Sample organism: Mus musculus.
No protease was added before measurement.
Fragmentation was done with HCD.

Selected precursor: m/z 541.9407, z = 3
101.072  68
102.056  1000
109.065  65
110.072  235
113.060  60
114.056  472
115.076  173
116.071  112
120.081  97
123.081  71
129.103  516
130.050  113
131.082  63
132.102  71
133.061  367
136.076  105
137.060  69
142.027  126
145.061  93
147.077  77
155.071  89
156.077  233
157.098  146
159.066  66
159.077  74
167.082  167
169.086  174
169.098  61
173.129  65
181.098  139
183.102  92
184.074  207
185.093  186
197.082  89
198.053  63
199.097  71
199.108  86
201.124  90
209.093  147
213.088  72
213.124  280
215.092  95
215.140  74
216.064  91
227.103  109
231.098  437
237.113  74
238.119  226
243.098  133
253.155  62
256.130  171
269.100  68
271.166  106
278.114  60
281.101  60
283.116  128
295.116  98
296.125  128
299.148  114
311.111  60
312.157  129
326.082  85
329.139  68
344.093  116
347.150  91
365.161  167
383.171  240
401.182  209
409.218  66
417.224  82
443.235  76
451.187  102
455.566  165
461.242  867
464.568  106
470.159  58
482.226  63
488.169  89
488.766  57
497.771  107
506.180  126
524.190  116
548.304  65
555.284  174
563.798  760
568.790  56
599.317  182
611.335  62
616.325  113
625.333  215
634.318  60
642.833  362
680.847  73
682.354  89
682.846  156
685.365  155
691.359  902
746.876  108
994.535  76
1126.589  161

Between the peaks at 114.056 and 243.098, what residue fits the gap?
The separation is 129.042, consistent with glutamate (E) at residue mass 129.043.

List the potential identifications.
[Acetyl]-AEPSAPESKHKSSLN
Probability correct: 0.99
Lower-ranked matches: none found

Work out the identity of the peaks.
imm E 102.056; y13++ 691.359; y13+++ 461.242; y10++ 563.798; b1 114.056; y1 133.061; y12++ 642.833; imm H 110.072; internal-PSA-H2O 238.119; y11++ 599.317; y10-NH3++ 555.284; internal-PSA 256.130; y10 1126.589; y13-NH3++ 682.846; y6 685.365; b2 243.098; a3 312.157; y14-H2O++ 746.876; y13-H2O++ 682.354; y5 548.304; internal-PSAPE 482.226; y12-NH3++ 634.318